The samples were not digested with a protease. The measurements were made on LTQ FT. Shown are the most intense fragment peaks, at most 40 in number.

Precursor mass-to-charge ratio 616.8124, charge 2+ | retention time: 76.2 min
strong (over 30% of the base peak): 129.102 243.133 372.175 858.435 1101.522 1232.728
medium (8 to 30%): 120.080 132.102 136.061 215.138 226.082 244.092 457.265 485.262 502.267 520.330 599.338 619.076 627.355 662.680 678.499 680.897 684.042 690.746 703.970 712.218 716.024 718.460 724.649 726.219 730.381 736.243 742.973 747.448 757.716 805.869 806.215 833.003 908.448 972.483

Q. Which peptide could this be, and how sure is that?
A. KMIEDLQNEL
Confidence: 99%

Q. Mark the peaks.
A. 243.133 is y2-H2O | 1101.522 is b9 | 858.435 is b7 | 972.483 is b8 | 730.381 is b6 | 132.102 is y1 | 502.267 is b4

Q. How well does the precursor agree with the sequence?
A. Error in ppm: -1.3 (calculated m/z 616.8132).

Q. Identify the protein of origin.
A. Structural maintenance of chromosomes protein 5 (SMC5, Q8IY18), residues 378 to 387.

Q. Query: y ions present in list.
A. y1.